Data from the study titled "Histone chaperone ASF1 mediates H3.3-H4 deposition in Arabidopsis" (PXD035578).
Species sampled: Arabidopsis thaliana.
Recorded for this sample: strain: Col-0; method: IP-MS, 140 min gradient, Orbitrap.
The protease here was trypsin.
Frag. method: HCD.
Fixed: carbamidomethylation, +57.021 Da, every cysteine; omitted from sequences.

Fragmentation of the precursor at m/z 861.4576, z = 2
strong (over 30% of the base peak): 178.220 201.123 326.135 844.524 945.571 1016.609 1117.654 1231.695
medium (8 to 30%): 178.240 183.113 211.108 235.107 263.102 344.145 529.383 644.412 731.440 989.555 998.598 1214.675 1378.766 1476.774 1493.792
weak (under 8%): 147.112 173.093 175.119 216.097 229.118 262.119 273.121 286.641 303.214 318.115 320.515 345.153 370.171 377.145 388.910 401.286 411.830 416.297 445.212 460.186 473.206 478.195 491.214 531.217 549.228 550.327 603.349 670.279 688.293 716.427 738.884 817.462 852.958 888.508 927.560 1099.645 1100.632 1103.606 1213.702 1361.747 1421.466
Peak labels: {"147.112": "y1", "303.214": "y2", "416.297": "y3", "529.383": "y4", "644.412": "y5", "731.440": "y6", "844.524": "y7", "945.571": "y8", "1016.609": "y9", "1117.654": "y10", "1231.695": "y11", "1378.766": "y12", "1493.792": "y13", "229.118": "b2", "344.145": "b3", "491.214": "b4", "927.560": "y8-H2O", "998.598": "y9-H2O", "1099.645": "y10-H2O", "1100.632": "y10-NH3", "550.327": "y10-H2O^2", "1214.675": "y11-NH3", "1361.747": "y12-NH3", "1476.774": "y13-NH3", "738.884": "y13-NH3^2", "211.108": "b2-H2O", "326.135": "b3-H2O", "473.206": "b4-H2O", "688.293": "b6-H2O", "201.123": "a2", "173.093": "internal TA", "216.097": "internal NT", "235.107": "internal DF-CO", "262.119": "internal FN", "263.102": "internal DF", "377.145": "internal DFN", "478.195": "internal DFNT"}
Rank 1: EVDFNTATLSDILRK
Match probability: 0.99
PTMs: none; Molecular formula: C75H124N20O26; Precursor error: +0.6 ppm; Matched intensity: 71%; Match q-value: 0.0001; Protein's organism: Arabidopsis thaliana